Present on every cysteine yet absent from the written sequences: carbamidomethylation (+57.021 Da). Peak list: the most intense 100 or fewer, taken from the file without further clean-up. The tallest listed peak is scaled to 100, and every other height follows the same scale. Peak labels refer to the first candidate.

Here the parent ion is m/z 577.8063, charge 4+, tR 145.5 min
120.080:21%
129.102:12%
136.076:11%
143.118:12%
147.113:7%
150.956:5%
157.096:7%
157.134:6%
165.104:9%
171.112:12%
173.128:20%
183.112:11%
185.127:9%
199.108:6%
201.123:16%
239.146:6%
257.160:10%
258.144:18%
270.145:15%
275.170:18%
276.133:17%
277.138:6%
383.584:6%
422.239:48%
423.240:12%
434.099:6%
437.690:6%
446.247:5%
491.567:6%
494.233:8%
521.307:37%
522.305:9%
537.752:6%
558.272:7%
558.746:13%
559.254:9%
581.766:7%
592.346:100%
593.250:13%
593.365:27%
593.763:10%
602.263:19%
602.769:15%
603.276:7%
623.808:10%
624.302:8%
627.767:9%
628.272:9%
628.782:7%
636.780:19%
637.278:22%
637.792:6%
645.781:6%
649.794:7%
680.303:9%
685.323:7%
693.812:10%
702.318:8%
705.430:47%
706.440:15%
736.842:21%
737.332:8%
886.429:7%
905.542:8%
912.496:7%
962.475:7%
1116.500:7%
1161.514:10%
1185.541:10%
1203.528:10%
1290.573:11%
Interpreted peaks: 147.11 y1 +K; 275.17 y2 +Q; 422.24 y3 +F; 521.31 y4 +V; 592.35 y5 +A; 705.43 y6 +I; 905.54 y8 +SL; 201.12 b2 +IS; 1161.51 b10; 702.32 b12(2+) +IE; 129.10 y1-H2O; 257.16 y2-H2O; 258.14 y2-NH3; 183.11 b2-H2O; 270.15 b3-H2O; 693.81 b12-NH3(2+); 736.84 b13-H2O(2+); 737.33 b13-NH3(2+); 173.13 a2; 143.12 int AV-CO; 157.13 int IA-CO; 171.11 int AV; 185.13 int IA; 199.11 int PT; 276.13 int FQ; 120.08 imm. F; 277.14 int FQ M+1; 423.24 y3 M+1; 522.31 y4 M+1
Peptide: ISSPTETERCIESLIAVFQK (probable, 90%)
Elemental formula: C100H166N26O34S | Theoretical neutral mass: 2307.1780 Da | Cleavages seen: 9 of 19 | Taxon: Homo sapiens | Order taken from the database: I1-S2, S3-C10, I11-E12, S13-L14

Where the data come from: The sample derives from Homo sapiens. Sample conditions: material: L-PRF conditioned medium; extract: conditioned medium, 3 kDa ultrafiltration. The peptides come from proteins digested with trypsin. The fragmentation method was HCD, and the measurements were made on LTQ Orbitrap Elite.